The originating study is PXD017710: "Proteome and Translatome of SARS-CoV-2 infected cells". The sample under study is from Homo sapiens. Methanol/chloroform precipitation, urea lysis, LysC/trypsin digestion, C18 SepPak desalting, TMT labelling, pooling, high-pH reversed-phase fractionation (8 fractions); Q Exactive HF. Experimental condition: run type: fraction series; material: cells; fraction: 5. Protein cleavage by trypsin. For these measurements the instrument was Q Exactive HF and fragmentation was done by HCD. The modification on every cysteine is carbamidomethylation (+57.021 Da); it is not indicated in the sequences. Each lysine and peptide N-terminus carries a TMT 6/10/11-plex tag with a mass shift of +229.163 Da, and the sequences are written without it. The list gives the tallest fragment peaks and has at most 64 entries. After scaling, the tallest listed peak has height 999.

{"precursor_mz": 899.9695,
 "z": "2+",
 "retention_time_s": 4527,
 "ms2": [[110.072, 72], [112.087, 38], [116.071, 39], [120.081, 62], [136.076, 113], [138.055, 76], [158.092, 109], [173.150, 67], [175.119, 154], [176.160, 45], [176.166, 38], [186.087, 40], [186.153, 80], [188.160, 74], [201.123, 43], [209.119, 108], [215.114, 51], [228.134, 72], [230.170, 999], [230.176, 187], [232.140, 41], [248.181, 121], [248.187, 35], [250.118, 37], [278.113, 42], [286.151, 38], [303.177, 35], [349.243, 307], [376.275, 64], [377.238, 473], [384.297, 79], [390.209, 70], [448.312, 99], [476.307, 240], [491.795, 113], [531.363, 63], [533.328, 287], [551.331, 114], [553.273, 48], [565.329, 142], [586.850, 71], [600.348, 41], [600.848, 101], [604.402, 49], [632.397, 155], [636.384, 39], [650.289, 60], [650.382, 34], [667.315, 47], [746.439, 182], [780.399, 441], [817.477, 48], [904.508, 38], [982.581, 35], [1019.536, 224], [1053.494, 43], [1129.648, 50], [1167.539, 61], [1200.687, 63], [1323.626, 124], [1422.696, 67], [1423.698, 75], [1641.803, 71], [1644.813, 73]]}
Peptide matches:
- FVGVNASDINYSAGR - near certain, 99%
Modified residues: only the fixed ones; Chemical formula: C76[13C]4H124N21[15N]O25; Error: +1.8 ppm; Intensity explained: 70%; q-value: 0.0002; Protein match: Prostaglandin reductase 3 (PTGR3, Q8N4Q0); Location: 71-85; Observed mass: 1797.924 Da; Residues the ladder does not order: none
Annotated peaks:
immonium R-NH3 112.09
immonium F 120.08
immonium Y 136.08
y1-NH3 158.09
y1 175.12
int(NA) 186.09
y2-NH3 215.11
int(IN) 228.13
intact tag 230.17
y2 232.14
int(NY-CO) 250.12
int(NY) 278.11
y3-NH3 286.15
y3 303.18
a1 349.24
b1 377.24
y4 390.21
a2 448.31
b2 476.31
b3 533.33
y5 553.27
a4 604.40
b4 632.40
y6-NH3 650.29
y6 667.32
b5 746.44
y7 780.40
b6 817.48
b7 904.51
b8 1019.54
y10 1053.49
y11 1167.54
y13 1323.63
y14 1422.70
y14 iso1 1423.70